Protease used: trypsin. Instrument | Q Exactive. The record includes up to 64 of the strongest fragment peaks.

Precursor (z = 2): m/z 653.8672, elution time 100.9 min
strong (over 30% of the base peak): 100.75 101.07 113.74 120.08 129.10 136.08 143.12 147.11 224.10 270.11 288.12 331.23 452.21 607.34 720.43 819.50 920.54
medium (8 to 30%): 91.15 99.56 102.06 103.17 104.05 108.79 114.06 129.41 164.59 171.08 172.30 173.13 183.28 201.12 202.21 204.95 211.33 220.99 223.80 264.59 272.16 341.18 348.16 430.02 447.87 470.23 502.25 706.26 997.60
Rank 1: ESAVTVLFEALK
ID confidence: 0.99
Modifications: none
Theoretical neutral mass: 1305.7180 Da
Explained intensity: 48%
Peaks accounted for:
mz,ion
102.06,a1
120.08,immonium F
129.10,y1-H2O
147.11,y1
270.11,b3-H2O
272.16,internal AVT
288.12,b3
331.23,y3
348.16,internal FEA
470.23,b5-H2O
607.34,y5
720.43,y6
819.50,y7
920.54,y8